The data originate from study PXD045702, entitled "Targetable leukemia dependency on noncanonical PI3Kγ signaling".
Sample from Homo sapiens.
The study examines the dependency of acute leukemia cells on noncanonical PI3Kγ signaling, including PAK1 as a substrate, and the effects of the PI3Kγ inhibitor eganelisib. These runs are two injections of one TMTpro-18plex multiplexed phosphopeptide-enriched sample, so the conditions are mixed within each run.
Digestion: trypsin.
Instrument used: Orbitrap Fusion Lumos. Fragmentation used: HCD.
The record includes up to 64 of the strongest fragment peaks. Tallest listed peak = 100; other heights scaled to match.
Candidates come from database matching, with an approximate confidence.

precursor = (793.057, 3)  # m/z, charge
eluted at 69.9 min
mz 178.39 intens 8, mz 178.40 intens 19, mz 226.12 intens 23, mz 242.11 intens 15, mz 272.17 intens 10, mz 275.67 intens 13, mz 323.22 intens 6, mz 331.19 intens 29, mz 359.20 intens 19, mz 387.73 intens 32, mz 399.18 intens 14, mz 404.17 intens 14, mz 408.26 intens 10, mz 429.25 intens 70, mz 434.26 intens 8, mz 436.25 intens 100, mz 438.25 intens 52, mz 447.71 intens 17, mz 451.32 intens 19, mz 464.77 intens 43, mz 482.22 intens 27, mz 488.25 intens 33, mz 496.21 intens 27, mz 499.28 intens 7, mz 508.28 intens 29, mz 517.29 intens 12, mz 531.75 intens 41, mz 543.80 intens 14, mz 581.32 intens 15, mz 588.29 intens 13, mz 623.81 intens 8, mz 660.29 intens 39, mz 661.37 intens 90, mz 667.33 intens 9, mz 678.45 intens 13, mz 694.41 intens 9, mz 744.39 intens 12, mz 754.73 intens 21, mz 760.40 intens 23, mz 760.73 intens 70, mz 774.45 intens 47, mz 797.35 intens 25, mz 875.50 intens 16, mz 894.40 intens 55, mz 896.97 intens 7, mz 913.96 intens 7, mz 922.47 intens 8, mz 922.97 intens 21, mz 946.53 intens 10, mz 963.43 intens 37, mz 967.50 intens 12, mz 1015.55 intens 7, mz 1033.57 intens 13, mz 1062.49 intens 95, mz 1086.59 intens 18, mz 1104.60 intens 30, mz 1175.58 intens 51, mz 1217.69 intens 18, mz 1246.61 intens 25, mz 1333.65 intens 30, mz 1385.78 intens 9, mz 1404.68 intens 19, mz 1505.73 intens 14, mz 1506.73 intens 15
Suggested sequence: [+304.2071]-MPQLTASAIVS[+79.9663]PHGDESPR
Reliability: secure, 99%
Other contenders: none close
PTMs: a TMTpro tag on the N-terminus and phosphorylation on S11
Calculated mass: 2376.1470 Da
Backbone bonds with an ion: 14 of 18
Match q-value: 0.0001
Organism: Homo sapiens
Precursor neutral mass: 2376.149 Da
Order taken from the database: P2-Q3, V10-S11, G14-D15, P18-R19
Ions assigned: int(PQ) = 226.12 | y2 = 272.17 | y3 = 359.20 | y7++ = 399.18 | a1 = 408.26 | b1 = 436.25 | y8++ = 447.71 | y9-H3PO4++ = 482.22 | y4 = 488.25 | y10-H3PO4++ = 531.75 | y11-H3PO4++ = 588.29 | y12-H3PO4++ = 623.81 | y6 = 660.29 | b3 = 661.37 | y13-H3PO4++ = 667.33 | parent-H3PO4+++ = 760.40 | b4 = 774.45 | y7 = 797.35 | b5 = 875.50 | y8 = 894.40 | y18-H3PO4++ = 922.47 | b6 = 946.53 | y9-H3PO4 = 963.43 | b7-H2O = 1015.55 | b7 = 1033.57 | y10-H3PO4 = 1062.49 | b8-H2O = 1086.59 | b8 = 1104.60 | y11-H3PO4 = 1175.58 | b9 = 1217.69 | y12-H3PO4 = 1246.61 | y13-H3PO4 = 1333.65 | b11-H3PO4 = 1385.78 | y14-H3PO4 = 1404.68 | y15-H3PO4 = 1505.73 | y15-H3PO4 isotope = 1506.73